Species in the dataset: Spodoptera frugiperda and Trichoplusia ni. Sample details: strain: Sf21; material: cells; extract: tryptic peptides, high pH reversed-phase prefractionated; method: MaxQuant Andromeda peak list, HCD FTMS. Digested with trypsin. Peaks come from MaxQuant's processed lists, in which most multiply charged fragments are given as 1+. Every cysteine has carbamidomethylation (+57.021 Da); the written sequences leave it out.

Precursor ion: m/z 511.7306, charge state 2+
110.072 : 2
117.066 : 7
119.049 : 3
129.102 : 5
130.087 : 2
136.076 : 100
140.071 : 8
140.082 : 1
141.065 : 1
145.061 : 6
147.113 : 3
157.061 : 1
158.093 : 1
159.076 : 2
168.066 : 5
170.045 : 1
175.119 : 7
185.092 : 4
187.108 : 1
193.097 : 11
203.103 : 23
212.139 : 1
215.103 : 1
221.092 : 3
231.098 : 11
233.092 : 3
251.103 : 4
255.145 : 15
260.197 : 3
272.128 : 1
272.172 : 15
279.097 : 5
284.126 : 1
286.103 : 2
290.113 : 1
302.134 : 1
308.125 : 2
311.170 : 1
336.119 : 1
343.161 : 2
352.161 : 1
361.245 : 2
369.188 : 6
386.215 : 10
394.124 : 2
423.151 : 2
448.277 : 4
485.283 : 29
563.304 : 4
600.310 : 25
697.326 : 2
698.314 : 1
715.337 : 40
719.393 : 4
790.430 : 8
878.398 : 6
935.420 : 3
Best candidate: SGYDDVNPR
Est. probability: 99%
Mods: none; Monoisotopic mass: 1021.4465 Da; Error: +0.2 ppm; Matched intensity: 73%; Bonds covered: 8 of 8; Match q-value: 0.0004; Measured neutral mass: 1021.447 Da
Peak annotations:
175.119,y1
272.172,y2
386.215,y3
485.283,y4
600.310,y5
715.337,y6
878.398,y7
935.420,y8
145.061,b2
308.125,b3
423.151,b4
158.093,y1-17
255.145,y2-17
369.188,y3-17
697.326,y6-18
698.314,y6-17
290.113,b3-18
117.066,a2
187.108,int. DV-28
193.097,int. GY-28
215.103,int. DV
221.092,int. GY
251.103,int. YD-28
279.097,int. YD
311.170,int. VNP
336.119,int. GYD
394.124,int. YDD
136.076,immonium Y